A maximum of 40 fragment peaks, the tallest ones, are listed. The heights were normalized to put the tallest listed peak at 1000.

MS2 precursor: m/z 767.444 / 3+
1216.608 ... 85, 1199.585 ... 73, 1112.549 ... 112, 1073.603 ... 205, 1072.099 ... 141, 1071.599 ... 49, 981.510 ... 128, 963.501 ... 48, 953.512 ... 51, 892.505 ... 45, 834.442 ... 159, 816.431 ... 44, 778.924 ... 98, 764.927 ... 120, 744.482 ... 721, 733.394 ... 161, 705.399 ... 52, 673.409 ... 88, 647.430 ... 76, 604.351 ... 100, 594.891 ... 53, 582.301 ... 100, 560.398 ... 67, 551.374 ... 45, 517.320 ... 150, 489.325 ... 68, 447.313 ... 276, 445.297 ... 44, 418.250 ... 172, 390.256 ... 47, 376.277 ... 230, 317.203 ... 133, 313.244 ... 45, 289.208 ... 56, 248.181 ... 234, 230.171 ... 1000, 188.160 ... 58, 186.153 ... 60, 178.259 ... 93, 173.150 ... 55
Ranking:
- (+229.16)-STVSETFMSK(+229.16)PSIAK(+229.16): very high
Chemical formula: C94[13C]12H177N20[15N]3O30S | Theoretical neutral mass: 2299.3066 Da | Intensity explained: 76% | Bonds covered: 14 of 14 | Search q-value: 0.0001 | Neutral mass: 2299.310 Da
Peaks accounted for: 230.171 intact tag; 289.208 a1+; 317.203 b1+; 376.277 y1+; 390.256 a2+; 418.250 b2+; 445.297 int(SK(+229.16)); 447.313 y2+; 489.325 a3+; 517.320 b3+; 551.374 y6++; 560.398 y3+; 594.891 y7++; 604.351 b4+; 647.430 y4+; 705.399 a5+; 733.394 b5+; 744.482 y5+; 778.924 b10++; 816.431 b6-H2O+; 834.442 b6+; 892.505 y12++; 953.512 a7+; 963.501 b7-H2O+; 981.510 b7+; 1112.549 b8+; 1199.585 b9+

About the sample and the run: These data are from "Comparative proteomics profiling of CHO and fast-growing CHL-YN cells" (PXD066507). Biological source: Cricetulus griseus. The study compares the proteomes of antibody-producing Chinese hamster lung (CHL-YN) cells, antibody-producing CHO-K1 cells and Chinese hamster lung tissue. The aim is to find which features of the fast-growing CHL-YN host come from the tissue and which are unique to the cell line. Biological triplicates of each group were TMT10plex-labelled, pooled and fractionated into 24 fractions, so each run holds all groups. Sample details: tmt channels: CHO-K1-IgG cells, CHL-YN-IgG cells, lung tissue (triplicates); fraction: 24. For digestion, trypsin was used. Instrument: Orbitrap Fusion Lumos (fragmentation by HCD).